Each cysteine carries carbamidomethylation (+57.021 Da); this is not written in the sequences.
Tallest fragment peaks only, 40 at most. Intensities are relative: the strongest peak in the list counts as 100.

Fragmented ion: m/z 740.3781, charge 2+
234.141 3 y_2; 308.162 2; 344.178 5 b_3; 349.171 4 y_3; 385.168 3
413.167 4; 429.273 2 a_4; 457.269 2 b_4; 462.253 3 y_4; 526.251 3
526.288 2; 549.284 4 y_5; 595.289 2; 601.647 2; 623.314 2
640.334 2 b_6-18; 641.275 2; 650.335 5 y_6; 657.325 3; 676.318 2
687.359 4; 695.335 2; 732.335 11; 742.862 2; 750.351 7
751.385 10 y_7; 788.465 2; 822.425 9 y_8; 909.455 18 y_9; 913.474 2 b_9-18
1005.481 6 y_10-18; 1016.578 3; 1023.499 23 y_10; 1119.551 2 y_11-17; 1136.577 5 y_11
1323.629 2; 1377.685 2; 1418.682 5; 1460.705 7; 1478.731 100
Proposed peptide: ETLLNSATTSLN(+0.98)SK
Estimated confidence: 0.98
PTMs: deamidation on N12 | Monoisotopic mass: 1478.7464 Da | Precursor mass error: -3.2 ppm | Intensity explained: 37% | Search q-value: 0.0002 | Protein: T-complex protein 1 subunit delta (CCT4, P50991) | Organism: Homo sapiens

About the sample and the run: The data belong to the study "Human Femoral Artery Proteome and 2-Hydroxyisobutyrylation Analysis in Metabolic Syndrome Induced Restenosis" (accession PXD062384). Sample organism: Homo sapiens. The study examines how metabolic syndrome relates to restenosis after stenting in peripheral arterial disease, profiling the proteome and lysine 2-hydroxyisobutyrylation (Khib) in human femoral artery tissue. Whole-proteome and Khib-modified peptide analyses were performed on restenotic vessels from patients with and without metabolic syndrome. Proteins were cut into peptides with trypsin. Note that the instrument was timsTOF Pro. Multiply charged fragments may be listed at their singly charged m/z, since the data were charge-deconvoluted.